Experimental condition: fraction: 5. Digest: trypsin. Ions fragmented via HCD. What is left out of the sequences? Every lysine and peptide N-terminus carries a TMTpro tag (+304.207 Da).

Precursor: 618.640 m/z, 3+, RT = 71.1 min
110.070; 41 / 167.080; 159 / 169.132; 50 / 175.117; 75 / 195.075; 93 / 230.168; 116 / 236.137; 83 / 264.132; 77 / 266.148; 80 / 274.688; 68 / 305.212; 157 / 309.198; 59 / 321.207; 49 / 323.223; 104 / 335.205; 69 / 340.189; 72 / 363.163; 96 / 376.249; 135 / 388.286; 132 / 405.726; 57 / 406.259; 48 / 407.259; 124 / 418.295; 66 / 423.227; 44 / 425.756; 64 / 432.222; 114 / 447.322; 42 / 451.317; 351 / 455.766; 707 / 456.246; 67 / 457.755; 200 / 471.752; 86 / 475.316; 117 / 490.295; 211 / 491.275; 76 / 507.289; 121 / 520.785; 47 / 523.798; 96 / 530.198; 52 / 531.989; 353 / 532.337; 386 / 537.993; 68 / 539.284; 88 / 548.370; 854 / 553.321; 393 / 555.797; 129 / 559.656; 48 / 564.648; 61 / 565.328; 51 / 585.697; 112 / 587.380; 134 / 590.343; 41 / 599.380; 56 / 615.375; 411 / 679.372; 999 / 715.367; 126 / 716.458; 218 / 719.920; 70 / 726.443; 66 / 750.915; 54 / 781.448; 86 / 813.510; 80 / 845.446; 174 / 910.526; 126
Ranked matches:
  AVGM(+15.99)PS(+79.97)PVS(+79.97)PK | confident
Modifications: oxidation on M4, phosphorylation on S6 and phosphorylation on S9 | Elemental formula: C63[13C]14H132N14[15N]4O27P2S | Calculated mass: 1852.9056 Da | Intensity explained: 46% | Cleavages seen: 8 of 10 | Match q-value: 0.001 | Observed mass: 1852.898 Da | Residues the ladder does not order: P5-S6, P7-V8
Explained peaks:
* 274.688 = y2²⁺
* 305.212 = whole tag
* 309.198 = y3-H3PO4²⁺
* 376.249 = b1
* 407.259 = y5-H3PO4²⁺
* 447.322 = a2
* 451.317 = y1
* 456.246 = y5²⁺
* 475.316 = b2
* 532.337 = b3
* 539.284 = y7-H3PO4²⁺
* 548.370 = y2
* 615.375 = b4-CH4SO
* 679.372 = b4
* 715.367 = y3
* 716.458 = y4-H3PO4
* 813.510 = y5-H3PO4
* 845.446 = b6-H3PO4